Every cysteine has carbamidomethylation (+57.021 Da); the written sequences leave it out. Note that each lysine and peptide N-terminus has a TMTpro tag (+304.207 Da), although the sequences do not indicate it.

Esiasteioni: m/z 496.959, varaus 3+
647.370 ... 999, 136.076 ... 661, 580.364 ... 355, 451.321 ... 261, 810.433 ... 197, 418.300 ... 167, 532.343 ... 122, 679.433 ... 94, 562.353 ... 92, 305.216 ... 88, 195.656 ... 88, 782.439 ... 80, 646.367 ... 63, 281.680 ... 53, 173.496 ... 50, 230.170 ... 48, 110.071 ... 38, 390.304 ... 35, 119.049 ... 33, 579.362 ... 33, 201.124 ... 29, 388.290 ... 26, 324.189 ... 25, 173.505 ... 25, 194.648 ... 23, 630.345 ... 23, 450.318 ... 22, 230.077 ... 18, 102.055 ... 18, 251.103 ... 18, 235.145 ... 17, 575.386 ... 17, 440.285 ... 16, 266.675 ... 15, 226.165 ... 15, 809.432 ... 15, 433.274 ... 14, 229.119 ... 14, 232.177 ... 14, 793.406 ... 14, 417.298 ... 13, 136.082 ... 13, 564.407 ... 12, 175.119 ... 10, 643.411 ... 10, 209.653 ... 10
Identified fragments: 647.370 b3 | 136.076 imm. Y | 580.364 y2 | 451.321 y1 | 810.433 b4 | 418.300 b1 | 532.343 b2 | 679.433 y3 | 562.353 y2-H2O | 305.216 cleaved tag | 782.439 a4 | 281.680 y2-H2O++ | 390.304 a1 | 201.124 internal-VE-CO | 630.345 b3-NH3 | 230.077 internal-ND | 102.055 imm. E | 226.165 y1++ | 229.119 internal-VE | 793.406 b4-NH3
Likeliest peptide: INDYVEK [almost certain]
PTMs: only the fixed ones | Bond coverage: 6 of 6 | Protein match: Alpha-1-antiproteinase (SERPINA1, P34955) | Neutral mass: 1487.855 Da

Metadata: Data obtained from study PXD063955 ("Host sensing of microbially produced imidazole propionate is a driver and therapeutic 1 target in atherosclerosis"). This sample is of Mus musculus origin. Cells lysed in 2% SDS/TCEP buffer with protease and phosphatase inhibitors, boiled, clarified; protein digested and analysed by LC-MS/MS on an Orbitrap Fusion, likely isobaric-labelled multiplexes with peptide fractions. Cleaved with trypsin. Mass spectrometer Orbitrap Fusion, fragmentation HCD.